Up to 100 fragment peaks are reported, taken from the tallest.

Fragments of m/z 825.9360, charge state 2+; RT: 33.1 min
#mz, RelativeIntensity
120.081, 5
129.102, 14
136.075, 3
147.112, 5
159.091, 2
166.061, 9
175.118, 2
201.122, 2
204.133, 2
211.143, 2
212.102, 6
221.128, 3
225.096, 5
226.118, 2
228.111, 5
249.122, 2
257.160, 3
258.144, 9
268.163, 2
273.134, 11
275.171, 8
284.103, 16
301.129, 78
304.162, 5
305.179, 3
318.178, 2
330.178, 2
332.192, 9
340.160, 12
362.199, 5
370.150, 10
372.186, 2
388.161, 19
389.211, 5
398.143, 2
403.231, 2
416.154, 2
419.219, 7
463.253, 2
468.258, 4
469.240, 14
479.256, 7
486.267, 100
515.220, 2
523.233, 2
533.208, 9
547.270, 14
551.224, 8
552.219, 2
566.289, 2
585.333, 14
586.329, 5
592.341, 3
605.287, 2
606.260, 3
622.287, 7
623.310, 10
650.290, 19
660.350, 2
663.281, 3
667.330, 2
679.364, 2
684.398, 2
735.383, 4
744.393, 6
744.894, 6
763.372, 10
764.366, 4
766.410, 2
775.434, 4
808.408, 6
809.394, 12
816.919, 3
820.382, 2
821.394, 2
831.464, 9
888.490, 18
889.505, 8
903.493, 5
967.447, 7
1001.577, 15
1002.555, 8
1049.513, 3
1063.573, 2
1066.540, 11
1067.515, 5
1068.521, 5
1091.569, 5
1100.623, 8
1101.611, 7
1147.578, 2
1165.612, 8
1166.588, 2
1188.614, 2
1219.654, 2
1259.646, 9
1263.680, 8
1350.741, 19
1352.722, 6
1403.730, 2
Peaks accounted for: 147.11 y1 +K, 275.17 y2 +Q, 389.21 y3 +N, 486.27 y4 +P, 585.33 y5 +V, 684.40 y6 +V, 831.46 y7 +F, 888.49 y8 +G, 1001.58 y9 +I, 1350.74 y12 +SYV, 744.39 y13^2 +H, 301.13 b2 +YH, 388.16 b3 +S, 551.22 b4 +Y, 650.29 b5 +V, 763.37 b6 +I, 1066.54 b9 +GFV, 1165.61 b10 +V, 129.10 y1-H2O, 257.16 y2-H2O, 258.14 y2-NH3, 372.19 y3-NH3, 468.26 y4-H2O, 469.24 y4-NH3, 370.15 b3-H2O, 533.21 b4-H2O, 1147.58 b10-H2O, 273.13 a2, 735.38 a6, 816.92 precursor-H2O^2, 212.10 internal-PN, 225.10 internal-HS, 318.18 internal-IGF, 340.16 internal-PNQ, 403.23 internal-GFVV, 463.25 internal-SYVI, 120.08 imm. F, 136.08 imm. Y, 744.89 y13^2 13C
Best candidate: YHSYVIGFVVPNQK
Estimated confidence: 99%
Monoisotopic mass: 1649.8566 Da; Precursor mass error: +0.5 ppm; Cleavages seen: 13 of 13; Source protein: Fatty acid CoA ligase Acsl3 (ACSL3, O95573); Position in protein: 617-630; Measured neutral mass: 1649.857 Da; Order not shown by the fragments: none

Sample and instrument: organism=Homo sapiens. Recorded for this sample: run type: fraction series; strain: Hep3B; material: cells; health: hepatocellular carcinoma; method: Q Exactive, data-dependent LC-MS/MS; fraction: fraction 17. Fragmented by HCD.